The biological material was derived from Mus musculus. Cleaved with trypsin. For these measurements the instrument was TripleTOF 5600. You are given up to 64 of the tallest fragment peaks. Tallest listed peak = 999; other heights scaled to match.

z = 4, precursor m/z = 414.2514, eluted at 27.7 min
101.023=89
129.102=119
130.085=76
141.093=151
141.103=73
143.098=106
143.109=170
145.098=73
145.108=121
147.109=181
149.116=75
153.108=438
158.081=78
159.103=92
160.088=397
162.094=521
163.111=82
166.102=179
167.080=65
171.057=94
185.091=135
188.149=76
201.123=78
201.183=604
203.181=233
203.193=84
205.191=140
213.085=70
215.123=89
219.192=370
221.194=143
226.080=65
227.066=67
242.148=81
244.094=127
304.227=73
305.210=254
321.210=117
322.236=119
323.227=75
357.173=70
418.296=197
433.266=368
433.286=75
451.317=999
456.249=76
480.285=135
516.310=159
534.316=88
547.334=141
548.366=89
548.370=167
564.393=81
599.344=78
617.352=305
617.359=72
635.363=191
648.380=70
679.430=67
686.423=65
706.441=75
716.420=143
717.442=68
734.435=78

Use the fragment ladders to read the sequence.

The precursor ion at m/z 414.2514 carries charge 4+, so its neutral mass is 1652.976 Da.

y series, C-terminal end first, starting from the mass of water plus a proton (19.018):
y1 451.317: +432.299 = K(+304.21)
y2 564.393: +113.076 = L/I
y3 679.430: +115.037 = D
How far from the last y ion to MH+? 974.55 = unidentified residues

b ions: N-terminus first, starting mass one proton (1.007):
b1 433.266: +432.259 = Q with the terminal +304.21
b2 534.316: +101.050 = T
b3 635.363: +101.047 = T
b4 734.435: +99.072 = V

Given the precursor mass, the b ion at 734.435 and the y ion at 679.430 break bonds that are 241.13 apart: a gap consistent with L/I + Q

Result: [iTRAQ8plex]-QTTV[241.13]DLK[iTRAQ8plex], incomplete where a mass is shown. L stands for leucine or isoleucine, which have the same mass.

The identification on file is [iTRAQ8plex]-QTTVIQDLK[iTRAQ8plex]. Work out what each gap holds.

Gap 241.13 -> IQ (241.143)
The peptide's calculated mass is 1652.992 Da.

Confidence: near certain
Fragment matches: 451.317 is y1+ | 433.266 is b1+ | 305.210 is intact tag | 635.363 is b3+ | 516.310 is b2-H2O+ | 716.420 is b4-H2O+ | 534.316 is b2+ | 564.393 is y2+ | 734.435 is b4+ | 706.441 is a4+ | 617.359 is b3-H2O+ | 357.173 is internal IQD | 679.430 is y3+